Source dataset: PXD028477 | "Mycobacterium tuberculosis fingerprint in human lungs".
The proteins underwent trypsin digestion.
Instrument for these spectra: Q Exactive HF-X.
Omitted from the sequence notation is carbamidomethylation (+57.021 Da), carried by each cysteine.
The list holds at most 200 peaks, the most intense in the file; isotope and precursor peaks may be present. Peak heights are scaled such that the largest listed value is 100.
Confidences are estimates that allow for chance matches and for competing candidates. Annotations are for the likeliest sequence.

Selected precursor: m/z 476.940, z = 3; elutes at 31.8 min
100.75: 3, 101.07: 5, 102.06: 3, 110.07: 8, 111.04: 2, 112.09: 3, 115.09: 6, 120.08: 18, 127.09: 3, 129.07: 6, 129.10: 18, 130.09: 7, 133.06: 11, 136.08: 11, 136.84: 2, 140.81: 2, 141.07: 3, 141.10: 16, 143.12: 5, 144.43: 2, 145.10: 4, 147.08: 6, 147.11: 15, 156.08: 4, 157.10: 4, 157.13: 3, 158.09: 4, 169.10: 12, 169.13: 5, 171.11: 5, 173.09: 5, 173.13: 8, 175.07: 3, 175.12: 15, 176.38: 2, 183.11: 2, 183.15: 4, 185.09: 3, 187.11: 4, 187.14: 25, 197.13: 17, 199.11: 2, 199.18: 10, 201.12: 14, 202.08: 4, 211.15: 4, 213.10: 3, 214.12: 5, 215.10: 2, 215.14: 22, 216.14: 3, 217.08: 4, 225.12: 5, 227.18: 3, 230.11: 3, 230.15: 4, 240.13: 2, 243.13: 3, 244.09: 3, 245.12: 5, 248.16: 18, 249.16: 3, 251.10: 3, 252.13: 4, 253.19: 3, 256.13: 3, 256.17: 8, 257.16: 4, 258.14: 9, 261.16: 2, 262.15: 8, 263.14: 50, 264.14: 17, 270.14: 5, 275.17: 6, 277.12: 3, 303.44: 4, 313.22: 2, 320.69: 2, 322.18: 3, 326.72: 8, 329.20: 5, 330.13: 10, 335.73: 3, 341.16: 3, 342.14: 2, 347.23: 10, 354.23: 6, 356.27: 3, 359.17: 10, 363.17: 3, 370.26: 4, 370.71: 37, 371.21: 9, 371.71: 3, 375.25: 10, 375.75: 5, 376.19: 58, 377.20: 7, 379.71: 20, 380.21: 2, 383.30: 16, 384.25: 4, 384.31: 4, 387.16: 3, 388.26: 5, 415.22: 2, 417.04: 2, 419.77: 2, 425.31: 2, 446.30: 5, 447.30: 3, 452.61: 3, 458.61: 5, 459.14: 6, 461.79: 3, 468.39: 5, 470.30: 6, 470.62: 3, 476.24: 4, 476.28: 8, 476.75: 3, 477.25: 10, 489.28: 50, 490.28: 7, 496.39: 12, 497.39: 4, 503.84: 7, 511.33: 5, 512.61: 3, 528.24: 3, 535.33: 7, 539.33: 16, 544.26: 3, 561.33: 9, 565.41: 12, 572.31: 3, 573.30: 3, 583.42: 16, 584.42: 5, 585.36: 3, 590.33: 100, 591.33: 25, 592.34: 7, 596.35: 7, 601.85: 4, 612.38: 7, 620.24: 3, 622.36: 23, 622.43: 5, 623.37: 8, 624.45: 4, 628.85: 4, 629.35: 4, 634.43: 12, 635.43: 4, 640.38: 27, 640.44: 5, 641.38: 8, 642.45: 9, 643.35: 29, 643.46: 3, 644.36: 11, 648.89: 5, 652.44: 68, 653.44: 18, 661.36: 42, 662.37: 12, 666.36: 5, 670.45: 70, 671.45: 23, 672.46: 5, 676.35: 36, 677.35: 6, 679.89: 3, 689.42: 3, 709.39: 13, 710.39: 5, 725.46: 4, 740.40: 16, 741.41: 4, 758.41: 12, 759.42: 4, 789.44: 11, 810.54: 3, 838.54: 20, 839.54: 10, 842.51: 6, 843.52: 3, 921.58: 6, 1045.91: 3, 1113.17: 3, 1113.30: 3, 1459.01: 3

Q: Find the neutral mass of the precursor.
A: 1427.798 Da; that is (m/z − 1.00728) times 3.

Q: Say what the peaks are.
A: 147.11 y(1) +K | 248.16 y(2) +T | 347.23 y(3) +V | 446.30 y(4) +V | 561.33 y(5) +D | 676.35 y(6) +D | 789.44 y(7) +I | 173.09 b(2) +AT | 329.20 b(3) +R | 539.33 b(5) +PL | 640.38 b(6) +T | 320.69 b(6)^2+ | 129.10 y(1)-H2O | 130.09 y(1)-NH3 | 230.15 y(2)-H2O | 215.14 y(4)-NH3^2+ | 622.36 b(6)-H2O | 145.10 a(2) | 511.33 a(5) | 612.38 a(6) | 112.09 imm(R-NH3) | 249.16 y(2) isotope | 623.37 b(6)-H2O isotope | 641.38 b(6) isotope | 677.35 y(6) isotope

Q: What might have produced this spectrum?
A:
1) ATRPLTIDDVVTK (almost certain, 99%)

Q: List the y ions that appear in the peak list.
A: y1, y2, y3, y4, y5, y6 and y7.